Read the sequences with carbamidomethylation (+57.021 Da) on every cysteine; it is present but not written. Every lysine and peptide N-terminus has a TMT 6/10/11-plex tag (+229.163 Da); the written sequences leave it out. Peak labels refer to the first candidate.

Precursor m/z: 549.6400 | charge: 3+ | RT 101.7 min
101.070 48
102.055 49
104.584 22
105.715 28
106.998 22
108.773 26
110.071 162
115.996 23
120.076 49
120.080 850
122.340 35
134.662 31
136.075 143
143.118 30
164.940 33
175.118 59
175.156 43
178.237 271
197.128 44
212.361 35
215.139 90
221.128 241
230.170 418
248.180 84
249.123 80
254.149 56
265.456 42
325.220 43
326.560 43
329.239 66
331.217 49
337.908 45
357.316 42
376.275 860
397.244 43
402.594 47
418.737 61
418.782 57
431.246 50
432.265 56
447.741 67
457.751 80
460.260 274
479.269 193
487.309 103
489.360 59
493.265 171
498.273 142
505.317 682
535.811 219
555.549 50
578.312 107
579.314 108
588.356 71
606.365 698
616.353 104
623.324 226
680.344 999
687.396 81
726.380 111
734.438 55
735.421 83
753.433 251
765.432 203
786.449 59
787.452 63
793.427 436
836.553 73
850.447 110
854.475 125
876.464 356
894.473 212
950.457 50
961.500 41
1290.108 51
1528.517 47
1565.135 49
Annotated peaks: 680.344 b_4 | 376.275 y_1 | 120.080 imm F | 606.365 y_3 | 505.317 y_2 | 793.427 b_5 | 230.170 whole tag | 876.464 b_6-H2O | 460.260 b_2 | 753.433 y_4 | 221.128 internal-TF-CO | 623.324 b_3 | 894.473 b_6 | 765.432 a_5 | 136.075 imm Y | 854.475 y_5 | 487.309 y_2-H2O | 215.139 internal-LT | 735.421 y_4-H2O | 249.123 internal-TF | 588.356 y_3-H2O | 418.737 y_5-H2O(2+) | 432.265 a_2 | 102.055 imm E | 331.217 b_1 | 197.128 internal-LT-H2O
Rank 1: TEYGLTFTEK
Estimated confidence: 99%
Modifications: only the fixed ones | Error: +0.8 ppm | Cleavages seen: 9 of 9 | Protein: Non-selective voltage-gated ion channel VDAC1 (VDAC2, A0ABI8A0Q6) | Location: 141-150 | Measured neutral mass: 1645.898 Da | Termini: one end was not made by the enzyme

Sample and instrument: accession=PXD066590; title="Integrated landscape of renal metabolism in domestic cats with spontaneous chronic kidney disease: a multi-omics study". The material is from Felis catus. Protein cleavage by trypsin. The instrument was Orbitrap Fusion Lumos.